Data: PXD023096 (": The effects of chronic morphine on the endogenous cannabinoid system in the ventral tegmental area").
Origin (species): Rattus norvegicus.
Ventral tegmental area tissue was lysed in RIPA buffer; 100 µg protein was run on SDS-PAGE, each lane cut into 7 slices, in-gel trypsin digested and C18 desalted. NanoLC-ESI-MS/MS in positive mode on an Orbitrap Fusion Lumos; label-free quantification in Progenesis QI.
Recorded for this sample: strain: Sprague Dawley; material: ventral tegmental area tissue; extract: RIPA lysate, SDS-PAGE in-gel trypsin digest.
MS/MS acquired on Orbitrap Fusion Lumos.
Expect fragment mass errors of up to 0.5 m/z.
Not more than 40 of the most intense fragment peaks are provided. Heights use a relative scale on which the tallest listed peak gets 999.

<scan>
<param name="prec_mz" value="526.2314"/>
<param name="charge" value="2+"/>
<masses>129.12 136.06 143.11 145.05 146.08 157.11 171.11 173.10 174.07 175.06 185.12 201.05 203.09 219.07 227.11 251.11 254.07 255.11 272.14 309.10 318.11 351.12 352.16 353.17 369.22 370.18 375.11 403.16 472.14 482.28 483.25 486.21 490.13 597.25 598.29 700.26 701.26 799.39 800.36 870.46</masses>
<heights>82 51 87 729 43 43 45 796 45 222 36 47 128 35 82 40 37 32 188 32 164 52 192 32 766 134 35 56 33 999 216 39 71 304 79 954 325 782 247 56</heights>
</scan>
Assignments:
mz,ion
157.11,y1-H2O
175.06,y1
272.14,y2
352.16,b3 or y3-NH3
369.22,y3
370.18,y3 isotope
472.14,b5-H3PO4
482.28,y4
483.25,y4 isotope
597.25,y5
598.29,y5 isotope
700.26,y6
701.26,y6 isotope
799.39,y7
800.36,y7 isotope
870.46,y8
Peptide candidates:
1) T[+79.9663]AVCDIPPR (90%)
Monoisotopic mass: 1050.4569 Da
Error: -8.3 ppm
Explained intensity: 66%
Bond coverage: 8 of 8